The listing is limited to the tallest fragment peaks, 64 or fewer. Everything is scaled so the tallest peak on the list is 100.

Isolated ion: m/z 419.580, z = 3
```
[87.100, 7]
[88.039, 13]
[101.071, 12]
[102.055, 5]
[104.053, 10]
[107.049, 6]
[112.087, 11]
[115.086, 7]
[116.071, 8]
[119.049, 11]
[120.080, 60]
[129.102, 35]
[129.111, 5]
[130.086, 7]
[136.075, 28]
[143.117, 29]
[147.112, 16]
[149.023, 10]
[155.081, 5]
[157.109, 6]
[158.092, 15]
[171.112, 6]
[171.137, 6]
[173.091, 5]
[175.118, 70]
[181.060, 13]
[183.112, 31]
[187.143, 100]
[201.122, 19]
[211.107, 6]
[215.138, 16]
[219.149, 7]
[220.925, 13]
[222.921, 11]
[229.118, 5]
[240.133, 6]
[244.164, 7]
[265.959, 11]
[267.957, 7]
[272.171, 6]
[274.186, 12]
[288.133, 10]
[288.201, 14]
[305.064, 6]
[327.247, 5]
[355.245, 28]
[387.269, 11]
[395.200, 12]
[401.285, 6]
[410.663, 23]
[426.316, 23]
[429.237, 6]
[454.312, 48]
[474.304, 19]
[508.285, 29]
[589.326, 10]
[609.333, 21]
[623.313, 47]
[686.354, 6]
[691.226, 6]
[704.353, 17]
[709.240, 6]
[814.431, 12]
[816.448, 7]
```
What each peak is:
* 88.039 = imm D
* 112.087 = imm R-NH3
* 120.080 = b2-NH3²⁺
* 157.109 = y1-H2O
* 158.092 = y1-NH3
* 175.118 = y1
* 219.149 = b4-NH3²⁺
* 274.186 = y2
* 327.247 = a3
* 355.245 = b3
* 387.269 = y3
* 426.316 = a4
* 454.312 = b4
* 474.304 = y4
* 589.326 = y5
* 704.353 = y6
Peptide: RVVVVDDSLVR - secure
Mods: none
Explained intensity: 34%
Observed mass: 1255.718 Da
Residues the ladder does not order: R1-V3

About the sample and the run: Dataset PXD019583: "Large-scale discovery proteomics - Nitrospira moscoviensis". The material is from Nitrospira moscoviensis. Recorded for this sample: run type: fraction series; strain: M-1; genome: NZ_CP011801.1; material: cells; medium: NOB mineral salts medium with nitrite; setting: membrane bioreactor, steady state; extract: soluble protein fraction, high pH reversed-phase fractionated; fraction: high pH fraction 3. The proteins had been digested by trypsin. MS/MS acquired on Q Exactive.